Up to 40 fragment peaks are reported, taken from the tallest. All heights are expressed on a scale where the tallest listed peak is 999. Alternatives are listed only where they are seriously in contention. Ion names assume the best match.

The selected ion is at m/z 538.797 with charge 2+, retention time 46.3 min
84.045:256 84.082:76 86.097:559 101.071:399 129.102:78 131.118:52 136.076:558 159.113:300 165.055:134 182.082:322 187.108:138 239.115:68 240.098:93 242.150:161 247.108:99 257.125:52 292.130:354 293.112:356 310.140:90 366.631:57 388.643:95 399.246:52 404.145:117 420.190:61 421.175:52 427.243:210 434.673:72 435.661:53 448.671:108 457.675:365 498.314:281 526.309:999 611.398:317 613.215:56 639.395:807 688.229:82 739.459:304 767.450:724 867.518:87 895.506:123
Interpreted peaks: 182.082 [y1 +Y] | 310.140 [y2 +Q] | 427.243 [b4] | 526.309 [b5 +V] | 639.395 [b6 +L] | 767.450 [b7 +Q] | 895.506 [b8 +Q] | 292.130 [y2-H2O] | 293.112 [y2-NH3] | 420.190 [y3-H2O] | 421.175 [y3-NH3] | 399.246 [a4] | 498.314 [a5] | 611.398 [a6] | 739.459 [a7] | 867.518 [a8] | 242.150 [LQ internal] | 257.125 [QQ internal] | 84.045 [imm Q-NH3] | 86.097 [imm L/I] | 101.071 [imm Q] | 136.076 [imm Y]
Sequence: RAQAVLQQY
How sure: 99%
Not ruled out: nothing close
Modified residues: none | Chemical formula: C47H77N15O14 | Matched intensity: 78% | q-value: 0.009 | Source protein: Vacuolar protein sorting-associated protein 51 homolog (VPS51, Q9UID3) | Location: 205-213 | Organism: Homo sapiens | Observed mass: 1075.579 Da | Stretches of unproven order: R1-A4

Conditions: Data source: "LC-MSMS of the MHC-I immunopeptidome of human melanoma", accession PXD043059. Organism: Homo sapiens. Sample details: extract: MHC class I immunoprecipitated peptides. Prep note: protease digestion skipped. MS/MS acquired on orbitrap.